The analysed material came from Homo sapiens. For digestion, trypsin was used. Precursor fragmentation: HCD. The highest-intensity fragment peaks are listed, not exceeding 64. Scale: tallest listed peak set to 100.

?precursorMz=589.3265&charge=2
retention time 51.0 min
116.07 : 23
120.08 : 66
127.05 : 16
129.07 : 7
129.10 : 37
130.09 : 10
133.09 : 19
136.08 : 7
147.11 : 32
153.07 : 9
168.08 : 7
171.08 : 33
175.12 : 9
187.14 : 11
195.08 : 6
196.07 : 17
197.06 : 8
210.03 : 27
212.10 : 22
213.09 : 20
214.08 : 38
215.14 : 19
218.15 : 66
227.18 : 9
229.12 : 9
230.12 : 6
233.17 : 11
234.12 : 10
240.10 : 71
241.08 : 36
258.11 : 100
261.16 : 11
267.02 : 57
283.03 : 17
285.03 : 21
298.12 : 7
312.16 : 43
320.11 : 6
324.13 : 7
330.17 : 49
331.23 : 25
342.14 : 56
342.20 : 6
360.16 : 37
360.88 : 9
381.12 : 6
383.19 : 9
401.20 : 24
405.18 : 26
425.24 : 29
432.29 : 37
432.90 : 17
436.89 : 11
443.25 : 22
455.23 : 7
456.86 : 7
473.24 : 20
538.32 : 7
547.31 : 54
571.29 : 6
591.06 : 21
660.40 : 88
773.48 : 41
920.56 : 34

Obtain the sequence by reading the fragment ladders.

Charge 2+ and m/z 589.3265 put the neutral mass of the precursor at 1176.638 Da.

From the C-terminus, the y series, with water plus one proton (19.018) as its origin:
y1 147.11: +128.09 = K
y2 218.15: +71.04 = A
y3 331.23: +113.08 = L/I
y4 432.29: +101.06 = T
y5 547.31: +115.02 = D
y6 660.40: +113.09 = L/I
y7 773.48: +113.08 = L/I
The whole peptide (MH+) lies 404.17 above the last y ion, matching a gap that this step does not resolve

From a start of one proton (1.007), the b ions read from the N-terminal end:
b2 258.11: +257.10 = possibly A + W, or C(+57.02) + P, or E + Q
b3 405.18: +147.07 = F

Reading, N- to C-terminus: <gap 257.10>FLLDTLAK (unresolved stretches are given as masses). L = Leu or Ile.

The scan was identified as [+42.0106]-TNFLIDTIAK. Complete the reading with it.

257.10 = [+42.0106]-TN (calculated 257.101)
Peptide mass: 1176.639 Da (calculated).

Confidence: 0.99
Peak assignments:
- a1+, 116.07
- imm F, 120.08
- y1-H2O+, 129.10
- y1-NH3+, 130.09
- y1+, 147.11
- int TI-CO, 187.14
- int TI, 215.14
- y2+, 218.15
- int LI, 227.18
- int ID, 229.12
- a2+, 230.12
- int FL-CO, 233.17
- b2-H2O+, 240.10
- b2-NH3+, 241.08
- b2+, 258.11
- int FL, 261.16
- int IDT-H2O, 312.16
- int IDT, 330.17
- y3+, 331.23
- int LID, 342.20
- int DTIA, 401.20
- b3+, 405.18
- y4+, 432.29
- int LIDT, 443.25
- y5+, 547.31
- y6+, 660.40
- y7+, 773.48